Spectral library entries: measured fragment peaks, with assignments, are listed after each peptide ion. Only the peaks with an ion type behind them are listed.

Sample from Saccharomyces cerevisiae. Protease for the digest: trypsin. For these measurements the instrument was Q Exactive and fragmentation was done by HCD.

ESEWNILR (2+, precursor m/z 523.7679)
<pre>
> 84.05;7 [immonium E-H2O]
> 86.10;100 [immonium L/I]
> 102.06;11 [a1]
> 159.09;16 [immonium W]
> 175.12;27 [y1]
> 288.20;12 [y2]
> 459.25;37 [y7++]
> 515.33;17 [y4]
> 701.41;11 [y5]
</pre>
Probability: 99%